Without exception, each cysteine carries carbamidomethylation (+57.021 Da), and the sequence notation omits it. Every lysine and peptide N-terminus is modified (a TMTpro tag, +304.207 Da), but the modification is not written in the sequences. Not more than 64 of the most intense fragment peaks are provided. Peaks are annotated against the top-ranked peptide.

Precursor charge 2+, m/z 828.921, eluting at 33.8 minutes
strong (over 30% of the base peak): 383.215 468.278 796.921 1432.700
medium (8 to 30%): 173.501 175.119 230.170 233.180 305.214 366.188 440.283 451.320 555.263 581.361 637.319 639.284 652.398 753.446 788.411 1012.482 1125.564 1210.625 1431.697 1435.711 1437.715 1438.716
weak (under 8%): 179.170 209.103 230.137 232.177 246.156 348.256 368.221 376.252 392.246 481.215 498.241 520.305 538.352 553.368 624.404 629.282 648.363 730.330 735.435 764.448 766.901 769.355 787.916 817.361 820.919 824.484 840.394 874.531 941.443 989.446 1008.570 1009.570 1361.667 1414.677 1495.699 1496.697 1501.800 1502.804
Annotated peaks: {"175.12": "y1", "246.16": "y2", "383.22": "y3", "498.24": "y4", "468.28": "b1", "581.36": "b2", "652.40": "b3", "753.45": "b4", "824.48": "b5", "366.19": "y3-NH3", "481.22": "y4-NH3", "769.36": "y7-CH4SO", "840.39": "y8-CH4SO", "941.44": "y9-CH4SO", "1012.48": "y10-CH4SO", "1125.56": "y11-CH4SO", "735.44": "b4-H2O", "1210.63": "b9-CH4SO", "440.28": "a1", "553.37": "a2", "624.40": "a3", "796.92": "precursor-CH4SO++", "305.21": "intact tag"}
Proposed peptide: YLATASTM[Oxidation]DHAR - very strong, 99%
Molecular formula: C64[13C]7H114N18[15N]2O23S | Calculated monoisotopic mass: 1655.8262 Da | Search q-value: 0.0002 | Precursor neutral mass: 1655.827 Da | Stretches of unproven order: S6-M8

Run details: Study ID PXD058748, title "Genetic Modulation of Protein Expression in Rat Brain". In terms of species, the sample is from Rattus norvegicus. Conditions of this sample: material: whole brain. Proteolysis: trypsin. Instrument = Orbitrap Fusion; fragmentation = HCD.